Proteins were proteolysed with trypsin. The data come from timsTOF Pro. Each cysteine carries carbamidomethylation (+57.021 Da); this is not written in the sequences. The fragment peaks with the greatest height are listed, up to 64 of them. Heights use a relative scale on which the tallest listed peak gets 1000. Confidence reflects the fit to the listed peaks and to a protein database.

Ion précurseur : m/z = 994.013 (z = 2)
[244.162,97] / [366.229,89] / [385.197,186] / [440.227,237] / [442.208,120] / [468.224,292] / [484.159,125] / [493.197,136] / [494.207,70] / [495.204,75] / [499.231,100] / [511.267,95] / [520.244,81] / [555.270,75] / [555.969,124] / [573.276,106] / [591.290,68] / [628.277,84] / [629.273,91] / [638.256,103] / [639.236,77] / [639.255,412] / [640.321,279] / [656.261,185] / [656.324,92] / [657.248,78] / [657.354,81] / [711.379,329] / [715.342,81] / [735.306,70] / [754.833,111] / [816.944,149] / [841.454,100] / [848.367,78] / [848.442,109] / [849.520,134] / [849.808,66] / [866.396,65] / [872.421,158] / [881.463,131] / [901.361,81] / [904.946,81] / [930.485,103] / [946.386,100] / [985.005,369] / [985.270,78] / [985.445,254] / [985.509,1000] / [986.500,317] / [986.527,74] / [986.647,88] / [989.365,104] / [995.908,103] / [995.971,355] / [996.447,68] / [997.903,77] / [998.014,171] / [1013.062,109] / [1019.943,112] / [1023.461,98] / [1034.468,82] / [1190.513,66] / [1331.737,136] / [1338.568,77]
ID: EPEHYPLPTVLPPLCPK (0.90)
Monoisotopic mass: 1986.0285 Da
Bonds covered: 5 of 16
Measured neutral mass: 1986.011 Da
Order taken from the database: E1-H4, P6-L7, P8-L11, P12-C15, P16-K17
Annotation: 244.162 is y2, 711.379 is y6, 493.197 is b4, 656.261 is b5, 866.396 is b7, 638.256 is b5-H2O, 735.306 is b6-H2O, 573.276 is b10-H2O²⁺, 985.005 is precursor-H2O²⁺, 468.224 is internal PPLC